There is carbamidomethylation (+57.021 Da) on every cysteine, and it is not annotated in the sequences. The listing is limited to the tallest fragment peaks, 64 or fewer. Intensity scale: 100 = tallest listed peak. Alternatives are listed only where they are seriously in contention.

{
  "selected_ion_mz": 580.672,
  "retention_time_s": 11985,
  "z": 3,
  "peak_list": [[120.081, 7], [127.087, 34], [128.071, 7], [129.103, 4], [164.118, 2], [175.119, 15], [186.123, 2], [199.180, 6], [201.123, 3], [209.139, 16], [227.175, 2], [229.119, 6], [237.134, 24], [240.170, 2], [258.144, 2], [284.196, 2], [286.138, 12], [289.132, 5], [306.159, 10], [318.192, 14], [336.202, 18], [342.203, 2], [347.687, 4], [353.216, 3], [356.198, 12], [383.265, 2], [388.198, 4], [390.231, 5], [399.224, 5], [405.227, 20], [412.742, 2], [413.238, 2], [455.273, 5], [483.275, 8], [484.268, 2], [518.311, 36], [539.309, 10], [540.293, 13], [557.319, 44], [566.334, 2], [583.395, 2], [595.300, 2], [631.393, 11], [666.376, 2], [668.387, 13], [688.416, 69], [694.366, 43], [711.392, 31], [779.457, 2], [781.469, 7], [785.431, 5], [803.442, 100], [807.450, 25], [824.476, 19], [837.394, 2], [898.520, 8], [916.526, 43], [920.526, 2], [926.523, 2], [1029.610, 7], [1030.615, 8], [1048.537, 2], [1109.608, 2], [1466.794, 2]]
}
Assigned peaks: 175.119 = y1 | 306.159 = y2 | 405.227 = y3 | 518.311 = y4 | 631.393 = y5 | 688.416 = y6 | 803.442 = y7 | 916.526 = y8 | 1029.610 = y9 | 237.134 = b2 | 336.202 = b3 | 483.275 = b4 | 540.293 = b5 | 711.392 = b6 | 356.198 = b6^2 | 824.476 = b7 | 412.742 = b7^2 | 1109.608 = b10 | 668.387 = b12^2 | 289.132 = y2-NH3 | 388.198 = y3-NH3 | 785.431 = y7-H2O | 898.520 = y8-H2O | 318.192 = b3-H2O | 694.366 = b6-NH3 | 347.687 = b6-NH3^2 | 807.450 = b7-NH3 | 920.526 = b8-NH3 | 209.139 = a2 | 455.273 = a4 | 199.180 = int. II-CO | 201.123 = int. ID-CO | 227.175 = int. II | 229.119 = int. ID | 284.196 = int. GLL | 286.138 = int. IDG | 342.203 = int. IID | 383.265 = int. GLLV | 399.224 = int. IIDG | 120.081 = immonium F | 1030.615 = y9+i
Interpretation: HVVFGK[+43.0058]IIDGLLVMR
Assignment confidence: confident
Calculated mass: 1738.9916 Da | Matched intensity: 82% | Backbone bonds with an ion: 13 of 14 | Observed mass: 1738.994 Da

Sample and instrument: This sample is of Homo sapiens origin. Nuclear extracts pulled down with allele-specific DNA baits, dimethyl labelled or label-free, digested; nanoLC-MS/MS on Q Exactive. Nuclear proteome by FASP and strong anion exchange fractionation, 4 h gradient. The sample: strain: LoVo. The enzyme used for digestion was trypsin. Which fragmentation method? HCD.